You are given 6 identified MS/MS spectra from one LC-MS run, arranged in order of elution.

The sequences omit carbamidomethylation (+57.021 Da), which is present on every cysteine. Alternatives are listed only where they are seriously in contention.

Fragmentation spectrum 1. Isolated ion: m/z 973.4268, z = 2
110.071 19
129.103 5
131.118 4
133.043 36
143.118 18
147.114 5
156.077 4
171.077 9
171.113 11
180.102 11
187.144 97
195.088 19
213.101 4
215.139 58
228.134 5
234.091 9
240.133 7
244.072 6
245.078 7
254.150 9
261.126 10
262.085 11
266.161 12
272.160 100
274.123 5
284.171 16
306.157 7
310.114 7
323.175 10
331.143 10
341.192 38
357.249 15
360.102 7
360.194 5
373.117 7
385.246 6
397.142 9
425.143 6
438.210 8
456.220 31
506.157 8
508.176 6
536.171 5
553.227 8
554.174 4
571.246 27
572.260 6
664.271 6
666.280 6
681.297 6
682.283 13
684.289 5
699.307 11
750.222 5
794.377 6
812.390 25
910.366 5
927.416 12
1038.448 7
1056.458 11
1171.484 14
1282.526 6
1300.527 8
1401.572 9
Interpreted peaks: y1+ = 147.11 | y2+ = 284.17 | y3+ = 341.19 | y4+ = 456.22 | y5+ = 571.25 | y6+ = 699.31 | y7+ = 812.39 | y8+ = 927.42 | y9+ = 1056.46 | y10+ = 1171.48 | y11+ = 1300.53 | y12+ = 1401.57 | b2+ = 215.14 | b3+ = 272.16 | b4+ = 385.25 | y1-H2O+ = 129.10 | y2-H2O+ = 266.16 | y4-H2O+ = 438.21 | y6-H2O+ = 681.30 | y6-NH3+ = 682.28 | y7-H2O+ = 794.38 | y9-H2O+ = 1038.45 | y11-H2O+ = 1282.53 | b3-H2O+ = 254.15 | a2+ = 187.14 | a4+ = 357.25 | int(LG-CO) = 143.12 | int(LG) = 171.11 | int(GH) = 195.09 | int(CT-CO) = 234.09 | int(ED) = 245.08 | int(CT) = 262.09 | int(LC) = 274.12 | int(DGH) = 310.11 | int(GLC) = 331.14 | int(DED) = 360.10 | int(DDGH) = 425.14 | int(CTED) = 506.16 | Imm-H = 110.07 | Imm-C(cam) = 133.04
Best match: TLGLCTEDEDLQDDGHK
Chance of being right: 99%
Error: +1.0 ppm
Intensity explained: 83%
Observed mass: 1944.839 Da
Residues whose order the peaks leave open: T1-L2

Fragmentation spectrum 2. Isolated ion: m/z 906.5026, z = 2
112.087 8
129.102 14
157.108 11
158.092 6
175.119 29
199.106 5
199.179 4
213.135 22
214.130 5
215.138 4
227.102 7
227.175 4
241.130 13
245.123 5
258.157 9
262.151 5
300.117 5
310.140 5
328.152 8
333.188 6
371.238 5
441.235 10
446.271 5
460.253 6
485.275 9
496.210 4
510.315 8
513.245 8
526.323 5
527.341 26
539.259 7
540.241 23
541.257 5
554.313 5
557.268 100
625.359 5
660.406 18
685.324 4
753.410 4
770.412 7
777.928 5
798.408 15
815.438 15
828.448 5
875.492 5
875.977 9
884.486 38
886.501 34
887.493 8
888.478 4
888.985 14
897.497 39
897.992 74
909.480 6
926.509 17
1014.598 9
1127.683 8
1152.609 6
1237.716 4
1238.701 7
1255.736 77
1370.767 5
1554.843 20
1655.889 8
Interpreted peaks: y1+ = 175.12 | y2+ = 262.15 | y3+ = 333.19 | y4+ = 446.27 | y6+ = 660.41 | y8+ = 886.50 | y9+ = 1014.60 | y10+ = 1127.68 | y12+ = 1255.74 | y13+ = 1370.77 | y15+ = 1554.84 | y15++ = 777.93 | y16+ = 1655.89 | y16++ = 828.45 | b2+ = 258.16 | b5+ = 557.27 | b7+ = 685.32 | b8+ = 798.41 | b9+ = 926.51 | b11+ = 1152.61 | y1-H2O+ = 157.11 | y1-NH3+ = 158.09 | y2-NH3+ = 245.12 | y12-H2O+ = 1237.72 | y12-NH3+ = 1238.70 | b2-NH3+ = 241.13 | b5-H2O+ = 539.26 | b5-NH3+ = 540.24 | b9-NH3+ = 909.48 | a8+ = 770.41 | precursor-H2O++ = 897.50 | precursor-NH3++ = 897.99 | int(TP) = 199.11 | int(LL-CO) = 199.18 | int(TL) = 215.14 | int(PE) = 227.10 | int(LL) = 227.18 | int(PSD) = 300.12 | int(PET-H2O) = 310.14 | int(PET) = 328.15 | int(PETL) = 441.24 | int(PETLLA) = 625.36 | Imm-R-NH3 = 112.09
Best match: RTPSDGALKPETLLASR
Chance of being right: 99%
Error: +0.3 ppm
Intensity explained: 75%
Observed mass: 1810.991 Da
Residues whose order the peaks leave open: P3-S4, G6-A7, P10-E11, T12-L13

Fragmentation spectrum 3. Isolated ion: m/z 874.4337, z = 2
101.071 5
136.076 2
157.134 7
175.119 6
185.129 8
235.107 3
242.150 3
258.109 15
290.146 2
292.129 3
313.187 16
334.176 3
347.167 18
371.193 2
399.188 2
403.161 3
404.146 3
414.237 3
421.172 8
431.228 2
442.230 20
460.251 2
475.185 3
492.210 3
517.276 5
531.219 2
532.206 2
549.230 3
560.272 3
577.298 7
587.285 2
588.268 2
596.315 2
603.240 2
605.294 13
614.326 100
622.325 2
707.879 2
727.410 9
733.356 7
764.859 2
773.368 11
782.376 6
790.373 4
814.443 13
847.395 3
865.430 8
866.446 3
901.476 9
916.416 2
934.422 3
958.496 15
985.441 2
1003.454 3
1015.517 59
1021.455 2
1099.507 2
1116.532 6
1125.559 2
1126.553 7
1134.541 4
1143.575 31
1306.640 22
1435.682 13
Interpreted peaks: y1+ = 175.12 | y2+ = 290.15 | y3+ = 347.17 | y4+ = 460.25 | y5+ = 517.28 | y6+ = 614.33 | y7+ = 727.41 | y8+ = 814.44 | y9+ = 901.48 | y10+ = 958.50 | y11+ = 1015.52 | y12+ = 1143.58 | y13+ = 1306.64 | y14+ = 1435.68 | y15++ = 782.38 | b2+ = 185.13 | b3+ = 313.19 | b4+ = 442.23 | b5+ = 605.29 | b6+ = 733.36 | b7+ = 790.37 | b8+ = 847.40 | b9+ = 934.42 | b10+ = 1021.46 | b11+ = 1134.54 | y6-H2O+ = 596.32 | y12-H2O+ = 1125.56 | y12-NH3+ = 1126.55 | y15-H2O++ = 773.37 | b5-H2O+ = 587.29 | b5-NH3+ = 588.27 | b9-H2O+ = 916.42 | b10-H2O+ = 1003.45 | b11-H2O+ = 1116.53 | a2+ = 157.13 | a4+ = 414.24 | a5+ = 577.30 | precursor-H2O++ = 865.43 | int(LQ) = 242.15 | int(QE) = 258.11 | int(YQ) = 292.13 | int(LQE) = 371.19 | int(QEY-H2O) = 403.16 | int(QEY) = 421.17 | int(QEYQ) = 549.23 | Imm-Q = 101.07 | Imm-Y = 136.08
Best match: ALQEYQGGSSLPGLGDR
Chance of being right: 99%
Error: -0.5 ppm
Intensity explained: 92%
Observed mass: 1746.853 Da
Residues whose order the peaks leave open: A1-L2

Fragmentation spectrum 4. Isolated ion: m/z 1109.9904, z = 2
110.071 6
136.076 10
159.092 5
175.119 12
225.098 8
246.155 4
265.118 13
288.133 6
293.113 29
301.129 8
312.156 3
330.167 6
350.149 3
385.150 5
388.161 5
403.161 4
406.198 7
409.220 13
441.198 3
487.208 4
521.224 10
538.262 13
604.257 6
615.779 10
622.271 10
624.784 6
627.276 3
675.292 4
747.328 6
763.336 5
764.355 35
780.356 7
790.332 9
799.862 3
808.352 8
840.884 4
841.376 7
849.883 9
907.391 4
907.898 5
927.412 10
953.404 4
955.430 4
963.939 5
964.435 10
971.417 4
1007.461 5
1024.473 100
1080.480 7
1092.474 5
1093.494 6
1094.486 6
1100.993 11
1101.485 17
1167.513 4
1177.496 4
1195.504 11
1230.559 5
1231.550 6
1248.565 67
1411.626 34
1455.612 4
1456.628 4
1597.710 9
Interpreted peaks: y1+ = 175.12 | y2+ = 246.16 | y3+ = 409.22 | y4+ = 538.26 | y6+ = 764.36 | y7+ = 927.41 | y8+ = 1024.47 | y10+ = 1248.57 | y10++ = 624.78 | y11+ = 1411.63 | y12+ = 1597.71 | y13++ = 849.88 | y14++ = 907.39 | y15++ = 963.94 | b2+ = 293.11 | b3+ = 406.20 | b4+ = 521.22 | b5+ = 622.27 | b6+ = 808.35 | b7+ = 971.42 | b9+ = 1195.50 | b11+ = 1455.61 | y6-NH3+ = 747.33 | y9-H2O+ = 1093.49 | y9-NH3+ = 1094.49 | y10-H2O+ = 1230.56 | y10-NH3+ = 1231.55 | y10-H2O++ = 615.78 | y13-H2O++ = 840.88 | y15-NH3++ = 955.43 | b5-H2O+ = 604.26 | b6-H2O+ = 790.33 | b7-H2O+ = 953.40 | b9-H2O+ = 1177.50 | a2+ = 265.12 | a6+ = 780.36 | a9+ = 1167.51 | precursor-H2O++ = 1100.99 | precursor-NH3++ = 1101.49 | int(HS) = 225.10 | int(TW) = 288.13 | int(YH) = 301.13 | int(LDT-H2O) = 312.16 | int(LDT) = 330.17 | int(WY) = 350.15 | int(DTW-H2O) = 385.15 | int(YHS) = 388.16 | int(DTW) = 403.16 | int(WYH) = 487.21 | Imm-H = 110.07 | Imm-Y = 136.08 | Imm-W = 159.09 | y14++ M+1 = 907.90 | y15++ M+1 = 964.44 | b11+ M+1 = 1456.63
Best match: YELDTWYHSPYPEEYAR
Chance of being right: 99%
Error: +0.9 ppm
Intensity explained: 94%
Observed mass: 2217.966 Da
Residues whose order the peaks leave open: Y1-E2, H8-S9, P12-E13

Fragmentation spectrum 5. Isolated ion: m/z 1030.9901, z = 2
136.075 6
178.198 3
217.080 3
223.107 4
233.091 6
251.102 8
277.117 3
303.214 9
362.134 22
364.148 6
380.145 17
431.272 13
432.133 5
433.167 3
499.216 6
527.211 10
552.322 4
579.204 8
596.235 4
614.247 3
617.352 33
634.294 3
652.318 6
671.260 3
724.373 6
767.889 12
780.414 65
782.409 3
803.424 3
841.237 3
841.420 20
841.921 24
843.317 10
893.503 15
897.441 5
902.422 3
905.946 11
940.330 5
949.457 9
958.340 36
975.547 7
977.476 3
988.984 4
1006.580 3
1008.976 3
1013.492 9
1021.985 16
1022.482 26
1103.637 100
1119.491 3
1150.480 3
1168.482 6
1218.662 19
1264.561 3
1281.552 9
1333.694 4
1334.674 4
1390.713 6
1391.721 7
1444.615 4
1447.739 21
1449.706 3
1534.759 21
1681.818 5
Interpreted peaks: y2+ = 303.21 | y3+ = 431.27 | y4+ = 617.35 | y5+ = 780.41 | y6+ = 893.50 | y7+ = 1006.58 | y8+ = 1103.64 | y8++ = 552.32 | y9+ = 1218.66 | y10+ = 1333.69 | y11+ = 1390.71 | y12+ = 1447.74 | y12++ = 724.37 | y13+ = 1534.76 | y13++ = 767.89 | y14+ = 1681.82 | y14++ = 841.42 | y15++ = 905.95 | y16++ = 949.46 | b2+ = 251.10 | b3+ = 380.15 | b4+ = 527.21 | b5+ = 614.25 | b6+ = 671.26 | b8+ = 843.32 | b9+ = 958.34 | b11+ = 1168.48 | b12+ = 1281.55 | b13+ = 1444.62 | y15-NH3++ = 897.44 | b2-H2O+ = 233.09 | b3-H2O+ = 362.13 | b5-H2O+ = 596.24 | b9-H2O+ = 940.33 | b11-H2O+ = 1150.48 | a2+ = 223.11 | a4+ = 499.22 | precursor-H2O++ = 1021.99 | precursor-NH3++ = 1022.48 | int(SE) = 217.08 | int(EF) = 277.12 | int(SEF) = 364.15 | Imm-Y = 136.08 | y14++ M+1 = 841.92 | y11+ M+1 = 1391.72
Best match: YSEFSGGDDPLIYWQRK
Chance of being right: 99%
Error: +0.8 ppm
Intensity explained: 89%
Observed mass: 2059.966 Da
Residues whose order the peaks leave open: R16-K17

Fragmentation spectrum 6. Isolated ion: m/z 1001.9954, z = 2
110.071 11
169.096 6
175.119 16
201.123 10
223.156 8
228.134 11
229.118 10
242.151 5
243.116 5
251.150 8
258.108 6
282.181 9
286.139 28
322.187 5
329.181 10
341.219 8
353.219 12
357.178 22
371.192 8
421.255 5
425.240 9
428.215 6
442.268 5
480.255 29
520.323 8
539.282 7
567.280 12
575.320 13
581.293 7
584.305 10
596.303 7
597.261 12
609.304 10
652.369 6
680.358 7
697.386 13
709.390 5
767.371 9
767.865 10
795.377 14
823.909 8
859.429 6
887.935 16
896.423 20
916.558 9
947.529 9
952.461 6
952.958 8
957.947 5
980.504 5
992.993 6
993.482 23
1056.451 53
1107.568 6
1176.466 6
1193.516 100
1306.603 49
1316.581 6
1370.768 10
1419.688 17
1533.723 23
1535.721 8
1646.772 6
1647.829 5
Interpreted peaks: y1+ = 175.12 | y2+ = 322.19 | y4+ = 480.26 | y5+ = 609.30 | y6+ = 795.38 | y7+ = 896.42 | y8+ = 1056.45 | y9+ = 1193.52 | y9++ = 597.26 | y10+ = 1306.60 | y11+ = 1419.69 | y12+ = 1533.72 | y12++ = 767.37 | y13++ = 823.91 | y14++ = 859.43 | y15++ = 887.94 | y16++ = 952.46 | b2+ = 229.12 | b3+ = 286.14 | b4+ = 357.18 | b6+ = 584.31 | b7+ = 697.39 | b9+ = 947.53 | b10+ = 1107.57 | b6-NH3+ = 567.28 | b7-NH3+ = 680.36 | b11-NH3++ = 596.30 | a2+ = 201.12 | a4+ = 329.18 | precursor-H2O++ = 992.99 | precursor-NH3++ = 993.48 | int(LH-CO) = 223.16 | int(LN) = 228.13 | int(GAL) = 242.15 | int(LH) = 251.15 | int(EGA) = 258.11 | int(LNL) = 341.22 | int(EGAL) = 371.19 | Imm-H = 110.07 | y12++ M+1 = 767.87 | y16++ M+1 = 952.96
Best match: VEGALNLLHCTWEGTFR
Chance of being right: 99%
Error: +1.6 ppm
Intensity explained: 80%
Observed mass: 2001.976 Da
Residues whose order the peaks leave open: G14-T15

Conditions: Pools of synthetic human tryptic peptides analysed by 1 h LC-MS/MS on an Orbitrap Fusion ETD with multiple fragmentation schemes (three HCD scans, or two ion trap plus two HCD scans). Conditions of this sample: run type: standard. Ion dissociation was performed by HCD. These are synthetic peptides, not a digest.